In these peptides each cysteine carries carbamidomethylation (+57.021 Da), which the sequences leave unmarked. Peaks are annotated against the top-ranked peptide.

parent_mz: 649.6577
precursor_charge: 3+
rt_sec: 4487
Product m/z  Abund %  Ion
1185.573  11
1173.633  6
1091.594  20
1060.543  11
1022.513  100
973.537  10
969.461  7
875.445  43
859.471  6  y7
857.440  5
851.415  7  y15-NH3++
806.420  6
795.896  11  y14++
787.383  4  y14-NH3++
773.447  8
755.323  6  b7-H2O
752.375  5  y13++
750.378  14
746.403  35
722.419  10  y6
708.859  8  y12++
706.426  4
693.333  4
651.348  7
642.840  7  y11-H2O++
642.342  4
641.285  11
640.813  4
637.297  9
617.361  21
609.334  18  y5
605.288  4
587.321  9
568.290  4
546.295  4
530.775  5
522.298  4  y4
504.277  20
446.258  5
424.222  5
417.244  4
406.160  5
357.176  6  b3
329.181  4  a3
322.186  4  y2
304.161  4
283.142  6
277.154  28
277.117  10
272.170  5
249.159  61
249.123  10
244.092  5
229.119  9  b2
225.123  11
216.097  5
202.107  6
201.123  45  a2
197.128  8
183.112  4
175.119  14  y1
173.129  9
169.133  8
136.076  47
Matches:
* DLQSSNQLSDHISSLFR [99%]
Modifications: none
Chemical formula: C82H131N25O30
Monoisotopic mass: 1945.9494 Da
Mass error: +1.0 ppm
From protein: Glucose-6-phosphate 1-dehydrogenase (G6pdx, Q3TNL1)
Position in protein: 176-192
Organism: Mus musculus
Observed mass: 1945.951 Da
Probably mixed in: LYFEELSLER, 2+, precursor 649.84. Ions: b2 = 277.154, y2 = 304.161, y3 = 417.244, b3 = 424.222, y4 = 504.277, y5 = 617.361, y6 = 746.403, y7 = 875.445, y8 = 1022.513, y9 = 1185.573

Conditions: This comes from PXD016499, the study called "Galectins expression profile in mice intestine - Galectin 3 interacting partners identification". The sample was prepared from Mus musculus. The sample: strain: C57BL/6; material: jejunum enterocytes. Cleaved with trypsin. Fragment ions were generated by HCD.